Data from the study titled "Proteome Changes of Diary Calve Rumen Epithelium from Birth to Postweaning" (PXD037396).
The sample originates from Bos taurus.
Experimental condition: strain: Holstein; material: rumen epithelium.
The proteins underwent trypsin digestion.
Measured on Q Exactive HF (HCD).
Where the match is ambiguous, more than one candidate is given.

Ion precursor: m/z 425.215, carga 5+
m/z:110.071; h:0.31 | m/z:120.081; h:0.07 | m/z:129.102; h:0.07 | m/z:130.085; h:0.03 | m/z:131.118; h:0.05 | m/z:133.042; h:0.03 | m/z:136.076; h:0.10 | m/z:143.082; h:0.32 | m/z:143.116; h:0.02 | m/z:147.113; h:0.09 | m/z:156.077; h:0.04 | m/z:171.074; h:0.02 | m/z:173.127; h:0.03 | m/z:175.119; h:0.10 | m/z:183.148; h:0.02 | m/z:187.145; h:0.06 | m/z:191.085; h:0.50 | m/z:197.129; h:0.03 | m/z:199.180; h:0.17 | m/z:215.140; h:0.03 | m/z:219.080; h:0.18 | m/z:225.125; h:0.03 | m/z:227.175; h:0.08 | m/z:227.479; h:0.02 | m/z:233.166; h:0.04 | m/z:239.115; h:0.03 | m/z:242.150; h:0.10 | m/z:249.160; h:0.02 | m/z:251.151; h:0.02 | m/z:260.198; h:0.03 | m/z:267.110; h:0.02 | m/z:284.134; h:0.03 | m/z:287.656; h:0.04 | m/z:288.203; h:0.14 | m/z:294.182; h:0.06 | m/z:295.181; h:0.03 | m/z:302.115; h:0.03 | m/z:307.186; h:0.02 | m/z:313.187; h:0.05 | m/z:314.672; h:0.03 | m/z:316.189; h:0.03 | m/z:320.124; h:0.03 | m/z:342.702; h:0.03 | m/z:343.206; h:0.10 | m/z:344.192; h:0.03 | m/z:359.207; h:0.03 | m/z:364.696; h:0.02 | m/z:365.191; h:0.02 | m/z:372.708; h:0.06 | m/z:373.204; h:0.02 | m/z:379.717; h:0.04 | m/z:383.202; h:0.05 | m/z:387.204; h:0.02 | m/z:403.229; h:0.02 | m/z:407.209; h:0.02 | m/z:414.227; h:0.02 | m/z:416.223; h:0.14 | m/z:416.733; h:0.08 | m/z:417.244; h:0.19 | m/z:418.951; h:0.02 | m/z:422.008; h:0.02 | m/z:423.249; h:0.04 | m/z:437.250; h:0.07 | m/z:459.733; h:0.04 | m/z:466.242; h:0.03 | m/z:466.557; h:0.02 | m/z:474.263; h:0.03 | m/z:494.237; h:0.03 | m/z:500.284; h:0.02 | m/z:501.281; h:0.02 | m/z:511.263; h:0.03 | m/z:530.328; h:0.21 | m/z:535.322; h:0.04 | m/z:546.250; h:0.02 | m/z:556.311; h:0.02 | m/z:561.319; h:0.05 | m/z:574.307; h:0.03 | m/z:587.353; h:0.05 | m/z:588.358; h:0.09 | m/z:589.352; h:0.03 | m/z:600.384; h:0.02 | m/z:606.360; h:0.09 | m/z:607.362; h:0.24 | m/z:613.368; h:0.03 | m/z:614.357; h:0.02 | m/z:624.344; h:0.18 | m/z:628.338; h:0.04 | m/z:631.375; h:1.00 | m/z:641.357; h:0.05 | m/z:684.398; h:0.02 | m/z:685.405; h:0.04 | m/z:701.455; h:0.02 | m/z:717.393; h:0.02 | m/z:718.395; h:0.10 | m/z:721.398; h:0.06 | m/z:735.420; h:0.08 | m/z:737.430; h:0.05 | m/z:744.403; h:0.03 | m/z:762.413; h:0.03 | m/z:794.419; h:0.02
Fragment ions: {"110.071": "Imm-H", "136.076": "Imm-Y", "147.113": "y1", "120.081": "Imm-F", "437.250": "b4", "129.102": "y1-H2O", "459.733": "b8++", "287.656": "b5++", "379.717": "b7++", "130.085": "y1-NH3", "239.115": "b2", "574.307": "b5", "260.198": "y2", "133.042": "Imm-C(cam)", "466.242": "y7++", "546.250": "y8++", "794.419": "y6"}
Call: HTVVHLAC(+57.02)IC(+57.02)HSFHYIK, very likely, 90%
Mods: carbamidomethylation on C8 and carbamidomethylation on C10
Explained intensity: 15%
Bond coverage: 10 of 16
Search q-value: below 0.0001
Source protein: Very-long-chain enoyl-CoA reductase (TECR, Q3ZCD7)
Taxon: Bos taurus
Probable co-eluting peptide: SMTLEIR (2+), giving y1 175.119, b2 219.080, y2 288.203, y3 417.244, y4 530.328, y5 631.375, y6 762.413